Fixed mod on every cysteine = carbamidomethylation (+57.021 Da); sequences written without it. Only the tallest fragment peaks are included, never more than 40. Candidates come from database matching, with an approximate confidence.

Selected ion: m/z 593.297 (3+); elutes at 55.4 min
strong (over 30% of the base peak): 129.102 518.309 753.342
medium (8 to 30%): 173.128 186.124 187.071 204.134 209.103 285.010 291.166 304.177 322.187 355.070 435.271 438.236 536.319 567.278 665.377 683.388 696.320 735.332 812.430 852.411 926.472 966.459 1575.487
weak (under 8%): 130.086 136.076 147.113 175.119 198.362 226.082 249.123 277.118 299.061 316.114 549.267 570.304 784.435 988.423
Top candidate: HAIITFENVGEEFSGK
Estimated probability: 99%
Competing matches: none
Mods: none
Explained intensity: 85%
Bond coverage: 14 of 15
Fragment annotation: 129.102 [y_1-H2O+], 130.086 [y_1-NH3+], 147.113 [y_1+], 186.124 [y_2-H2O+], 187.071 [internal GE], 204.134 [y_2+], 209.103 [b_2+], 249.123 [internal TF], 277.118 [internal FE], 291.166 [y_3+], 304.177 [b_3-H2O+], 316.114 [internal GEE], 322.187 [b_3+], 435.271 [b_4+], 438.236 [y_4+], 518.309 [b_5-H2O+], 536.319 [b_5+], 549.267 [y_5-H2O+], 567.278 [y_5+], 665.377 [b_6-H2O+], 683.388 [b_6+], 696.320 [y_6+], 735.332 [y_7-H2O+], 753.342 [y_7+], 784.435 [a_7+], 812.430 [b_7+], 852.411 [y_8+], 926.472 [b_8+], 966.459 [y_9+]

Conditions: Sample organism: Schistosoma mansoni. Adult worms perfused from mice at 45 days, fixed in RNAlater, microdissected; sonicated, RapiGest denaturation, reduction/alkylation, trypsin digestion; nano-LC-MS/MS DDA on Q Exactive HF, Orbitrap Fusion (CID/HCD) or Q Exactive (geLC). Sample conditions: material: esophageal fragment; time: adult, 45 days after mouse infection. Protease used: trypsin.